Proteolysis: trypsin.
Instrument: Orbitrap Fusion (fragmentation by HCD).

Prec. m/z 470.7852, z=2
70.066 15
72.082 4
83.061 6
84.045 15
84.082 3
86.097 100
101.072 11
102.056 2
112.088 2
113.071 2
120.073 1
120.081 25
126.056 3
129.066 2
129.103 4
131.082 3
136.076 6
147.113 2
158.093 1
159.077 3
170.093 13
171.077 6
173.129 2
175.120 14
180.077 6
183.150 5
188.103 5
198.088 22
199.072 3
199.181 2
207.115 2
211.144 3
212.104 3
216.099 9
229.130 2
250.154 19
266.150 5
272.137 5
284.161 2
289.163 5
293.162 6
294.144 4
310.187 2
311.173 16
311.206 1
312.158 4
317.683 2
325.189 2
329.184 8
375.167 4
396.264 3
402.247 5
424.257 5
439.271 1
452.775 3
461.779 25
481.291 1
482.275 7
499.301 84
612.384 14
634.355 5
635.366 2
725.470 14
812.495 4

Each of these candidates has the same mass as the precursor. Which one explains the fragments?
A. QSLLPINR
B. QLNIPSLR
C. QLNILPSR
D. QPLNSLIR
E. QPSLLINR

Answer: A, QSLLPINR. Number of matched b and y ions: 10 for A, 2 for B, 2 for C, 2 for D and 4 for E.

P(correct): 0.99
Peaks accounted for: 70.066 -> imm P; 84.045 -> imm Q-NH3; 86.097 -> imm L/I; 101.072 -> a1; 112.088 -> imm R-NH3; 158.093 -> y1-NH3; 175.120 -> y1; 183.150 -> int LP-CO; 188.103 -> a2; 198.088 -> b2-H2O; 199.072 -> b2-NH3; 211.144 -> int LP; 216.099 -> b2; 250.154 -> y4^2; 272.137 -> y2-NH3; 289.163 -> y2; 311.173 -> b3-H2O; 312.158 -> b3-NH3; 325.189 -> int PIN; 329.184 -> b3; 402.247 -> y3; 424.257 -> b4-H2O; 461.779 -> prec-H2O^2; 481.291 -> y4-H2O; 482.275 -> y4-NH3; 499.301 -> y4; 612.384 -> y5; 725.470 -> y6; 812.495 -> y7